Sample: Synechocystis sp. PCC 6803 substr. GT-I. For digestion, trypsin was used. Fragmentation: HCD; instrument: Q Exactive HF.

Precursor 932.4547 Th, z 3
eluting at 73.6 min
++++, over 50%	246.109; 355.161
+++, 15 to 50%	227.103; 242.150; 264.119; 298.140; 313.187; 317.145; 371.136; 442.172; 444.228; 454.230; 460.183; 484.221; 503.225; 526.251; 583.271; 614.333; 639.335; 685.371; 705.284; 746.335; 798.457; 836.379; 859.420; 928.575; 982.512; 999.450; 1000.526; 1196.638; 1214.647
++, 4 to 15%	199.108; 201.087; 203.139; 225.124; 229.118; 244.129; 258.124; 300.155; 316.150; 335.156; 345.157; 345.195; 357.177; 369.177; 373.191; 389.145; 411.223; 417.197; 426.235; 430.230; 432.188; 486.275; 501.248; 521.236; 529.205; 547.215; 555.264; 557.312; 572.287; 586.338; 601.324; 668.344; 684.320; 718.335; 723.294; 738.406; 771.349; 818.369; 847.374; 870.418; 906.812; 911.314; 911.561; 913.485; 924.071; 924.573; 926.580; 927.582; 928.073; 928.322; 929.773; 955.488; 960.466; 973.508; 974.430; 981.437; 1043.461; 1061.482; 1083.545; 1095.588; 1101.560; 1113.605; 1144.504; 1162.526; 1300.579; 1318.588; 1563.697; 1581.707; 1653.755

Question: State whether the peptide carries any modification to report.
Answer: Yes. Mods: deamidation on N20.

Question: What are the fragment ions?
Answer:
m/z 246.11: y3-H2O
m/z 355.16: internal-PEQ
m/z 242.15: b2
m/z 583.27: internal-PEQVE
m/z 614.33: b6
m/z 298.14: internal-IDS-H2O
m/z 227.10: internal-PE
m/z 746.34: internal-PEQVEY
m/z 313.19: b3
m/z 685.37: b7
m/z 454.23: internal-PEQV
m/z 1214.65: b12
m/z 705.28: y7-H2O
m/z 317.15: y4-H2O
m/z 798.46: b8
m/z 836.38: y8
m/z 1196.64: b12-H2O
m/z 460.18: internal-N[+0.9840]SWA
m/z 982.51: b10-H2O
m/z 999.45: y9
m/z 371.14: internal-N[+0.9840]SW-H2O
m/z 484.22: b5-NH3
m/z 503.23: y5-H2O
m/z 264.12: y3
m/z 444.23: b4
m/z 199.11: internal-TP
m/z 723.29: y7
m/z 913.49: b9
m/z 300.16: internal-AID
m/z 521.24: y5
m/z 501.25: b5
m/z 818.37: y8-H2O
m/z 373.19: internal-AMGI
m/z 981.44: y9-H2O
m/z 1095.59: b11-H2O
m/z 1113.61: b11
m/z 335.16: y4
m/z 258.12: internal-WA
m/z 389.15: internal-N[+0.9840]SW
m/z 345.16: internal-SWA
m/z 1581.71: y14
m/z 229.12: internal-ID
m/z 586.34: a6
m/z 668.34: b7-NH3
m/z 432.19: internal-SWAS
m/z 225.12: b2-NH3
m/z 417.20: internal-DSLT
m/z 1563.70: y14-H2O
m/z 316.15: internal-IDS
m/z 357.18: internal-EQV

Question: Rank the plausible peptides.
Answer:
  LQAMGIAIDSLTPEQVEYIN[+0.9840]SWASGT, 98%